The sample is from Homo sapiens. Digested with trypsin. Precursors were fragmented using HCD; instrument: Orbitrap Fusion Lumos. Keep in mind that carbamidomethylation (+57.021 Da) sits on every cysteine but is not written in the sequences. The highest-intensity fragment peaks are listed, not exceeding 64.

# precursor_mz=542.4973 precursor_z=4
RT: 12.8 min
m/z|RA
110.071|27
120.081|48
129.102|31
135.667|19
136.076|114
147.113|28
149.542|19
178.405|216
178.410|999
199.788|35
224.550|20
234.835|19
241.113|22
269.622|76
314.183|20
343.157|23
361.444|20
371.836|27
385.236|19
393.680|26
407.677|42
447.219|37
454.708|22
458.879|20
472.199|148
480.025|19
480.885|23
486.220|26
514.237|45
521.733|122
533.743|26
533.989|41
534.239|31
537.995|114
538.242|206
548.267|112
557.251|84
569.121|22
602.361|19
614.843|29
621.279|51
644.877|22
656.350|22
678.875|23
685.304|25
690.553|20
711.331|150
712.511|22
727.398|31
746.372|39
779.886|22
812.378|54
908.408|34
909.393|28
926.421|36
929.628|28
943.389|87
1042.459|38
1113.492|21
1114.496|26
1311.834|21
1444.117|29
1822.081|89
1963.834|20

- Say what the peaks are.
  147.113: y1
447.219: y4
548.267: y5
711.331: y6
812.378: y7
926.421: y8
269.622: b4^2
685.304: b5
343.157: b5^2
407.677: b6^2
943.389: b7
472.199: b7^2
1042.459: b8
521.733: b8^2
1113.492: b9
557.251: b9^2
371.836: b9^3
621.279: b10^2
486.220: b12^3
129.102: y1-H2O
908.408: y8-H2O
909.393: y8-NH3
454.708: y8-H2O^2
537.995: parent-H2O^4
110.071: H immonium
120.081: F immonium
136.076: Y immonium
538.242: parent-H2O^4 isotope
1114.496: b9 isotope

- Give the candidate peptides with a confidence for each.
  1. RHEDFEEVAQNTYTNADK (0.99)